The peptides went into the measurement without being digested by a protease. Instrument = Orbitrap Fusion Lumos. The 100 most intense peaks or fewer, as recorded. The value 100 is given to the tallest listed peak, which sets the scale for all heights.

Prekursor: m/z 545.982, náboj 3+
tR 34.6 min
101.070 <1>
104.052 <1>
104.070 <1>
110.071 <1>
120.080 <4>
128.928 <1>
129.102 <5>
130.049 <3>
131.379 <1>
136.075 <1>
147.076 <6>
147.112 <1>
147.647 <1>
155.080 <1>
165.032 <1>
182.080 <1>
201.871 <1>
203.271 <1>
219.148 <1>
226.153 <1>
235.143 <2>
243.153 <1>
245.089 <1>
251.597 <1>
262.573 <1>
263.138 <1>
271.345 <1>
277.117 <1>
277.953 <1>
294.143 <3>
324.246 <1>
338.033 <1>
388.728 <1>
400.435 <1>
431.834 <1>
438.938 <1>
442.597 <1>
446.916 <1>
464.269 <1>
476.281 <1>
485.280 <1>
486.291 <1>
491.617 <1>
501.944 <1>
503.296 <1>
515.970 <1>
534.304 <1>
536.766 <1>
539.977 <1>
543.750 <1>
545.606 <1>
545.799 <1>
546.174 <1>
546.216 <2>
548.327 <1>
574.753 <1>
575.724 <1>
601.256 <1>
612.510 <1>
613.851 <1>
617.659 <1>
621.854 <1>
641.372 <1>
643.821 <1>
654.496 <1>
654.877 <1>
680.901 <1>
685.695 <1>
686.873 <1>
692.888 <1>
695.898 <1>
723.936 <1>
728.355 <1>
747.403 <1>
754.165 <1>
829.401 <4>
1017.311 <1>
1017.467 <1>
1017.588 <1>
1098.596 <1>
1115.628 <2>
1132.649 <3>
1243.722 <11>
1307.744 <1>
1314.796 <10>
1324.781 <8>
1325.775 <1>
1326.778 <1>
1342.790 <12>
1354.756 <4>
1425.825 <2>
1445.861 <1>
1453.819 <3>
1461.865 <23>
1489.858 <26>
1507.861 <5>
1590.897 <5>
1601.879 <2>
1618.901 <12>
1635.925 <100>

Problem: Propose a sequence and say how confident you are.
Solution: KFTRSRIPEKVFQ, near certain

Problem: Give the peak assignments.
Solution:
| m/z | ion |
|---|---|
| 1635.93 | precursor |
| 1489.86 | b12 |
| 1461.87 | a12 |
| 1342.79 | b11 |
| 1243.72 | b10 |
| 1314.80 | a11 |
| 1324.78 | b11-H2O |
| 147.08 | y1 |
| 120.08 | imm(F) |
| 130.05 | y1-NH3 |
| 294.14 | y2 |
| 1115.63 | b9 |
| 1325.78 | b11-H2O M+1 |
| 388.73 | b6^2 |
| 539.98 | precursor-H2O^3 |
| 1098.60 | b9-NH3 |
| 277.12 | y2-NH3 |
| 1326.78 | b11-H2O M+2 |
| 613.85 | b10-NH3^2 |
| 485.28 | b8-NH3^2 |
| 747.40 | y6 |
| 621.85 | y10-NH3^2 |
| 101.07 | imm(Q) |
| 503.30 | y4-H2O |

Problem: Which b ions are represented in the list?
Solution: b6, b9, b10, b11 and b12.

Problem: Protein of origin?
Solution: Large ribosomal subunit protein uL30m (MRPL30, Q8TCC3, Homo sapiens), residues 35 to 47.

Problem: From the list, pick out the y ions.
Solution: y1, y2 and y6.

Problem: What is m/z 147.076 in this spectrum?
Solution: Ion y1 is the peak at m/z 147.076: the last residue (Q), charge 1+.